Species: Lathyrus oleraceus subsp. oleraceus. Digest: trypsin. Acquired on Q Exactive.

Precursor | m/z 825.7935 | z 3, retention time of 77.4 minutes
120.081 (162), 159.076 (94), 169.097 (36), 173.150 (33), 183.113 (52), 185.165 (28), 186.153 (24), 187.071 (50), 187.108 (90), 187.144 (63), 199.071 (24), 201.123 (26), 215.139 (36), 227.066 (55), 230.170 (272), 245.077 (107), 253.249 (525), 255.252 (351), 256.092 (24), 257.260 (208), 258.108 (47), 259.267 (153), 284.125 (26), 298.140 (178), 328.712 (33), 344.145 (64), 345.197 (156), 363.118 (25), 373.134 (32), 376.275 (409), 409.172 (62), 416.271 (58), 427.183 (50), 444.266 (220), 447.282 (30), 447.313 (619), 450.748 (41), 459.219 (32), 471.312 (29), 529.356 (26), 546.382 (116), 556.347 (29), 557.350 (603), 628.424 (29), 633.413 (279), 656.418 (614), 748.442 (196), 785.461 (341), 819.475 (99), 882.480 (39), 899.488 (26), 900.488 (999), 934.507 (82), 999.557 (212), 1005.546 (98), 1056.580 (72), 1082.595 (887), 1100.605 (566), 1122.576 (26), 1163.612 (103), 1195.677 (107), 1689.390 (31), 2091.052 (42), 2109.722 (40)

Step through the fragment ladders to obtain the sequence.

Precursor m/z 825.7935, charge 3+, neutral mass 2474.359 Da.

Take water plus a proton (19.018) as the start and read the y series from the C-terminus:
y1 376.275: +357.257 = K(+229.16)
y2 447.313: +71.038 = A
y3 546.382: +99.069 = V
y4 633.413: +87.031 = S
y5 748.442: +115.029 = D
y6 819.475: +71.033 = A
y7 934.507: +115.032 = D
y8 1005.546: +71.039 = A
y10 1163.612: +158.066 = a gap that may be A + S, or G + T (this step gives no order)
From the last y ion up to MH+: 1311.75 = residues left unassigned

b series, read from the N-terminus, starting from a proton (1.007):
b1 345.197: +344.190 = D with the terminal +229.16
b2 444.266: +99.069 = V
b3 557.350: +113.084 = L/I
b4 656.418: +99.068 = V
b5 785.461: +129.043 = E
b6 900.488: +115.027 = D
b7 999.557: +99.069 = V
b8 1100.605: +101.048 = T

From b 1100.605, y 1163.612 and the neutral mass: 212.16 = a gap that may be L/I + V (this step gives no order)

Reading, N- to C-terminus: (tmt)-DVLVEDVT{212.16}{158.066}ADADSVAK(tmt) (unresolved stretches are given as masses). Mass does not tell L from I, so L stands for either.

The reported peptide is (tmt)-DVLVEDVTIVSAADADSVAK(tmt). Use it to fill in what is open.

212.16: IV, 212.152 by calculation
158.066: SA, 158.069 by calculation
The whole peptide comes to 2474.352 Da, against 2474.359 measured.

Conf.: high
Matched peaks: {"y1": 376.275, "y2": 447.313, "y3": 546.382, "y4": 633.413, "y5": 748.442, "y6": 819.475, "y7": 934.507, "y8": 1005.546, "y10": 1163.612, "b1": 345.197, "b2": 444.266, "b3": 557.350, "b4": 656.418, "b5": 785.461, "b6": 900.488, "b7": 999.557, "b8": 1100.605, "b6-18": 882.480, "b8-18": 1082.595, "b9-18": 1195.677, "a2": 416.271, "a3": 529.356, "a4": 628.424, "int. SA": 159.076, "int. VS-18": 169.097, "int. VT-18": 183.113, "int. AD": 187.071, "int. VS": 187.108, "int. TI-28": 187.144, "int. VT": 201.123, "int. TI": 215.139, "int. ED-18": 227.066, "int. ED": 245.077, "int. AAD": 258.108, "int. VED": 344.145, "int. ADAD": 373.134, "tag ion": 230.170}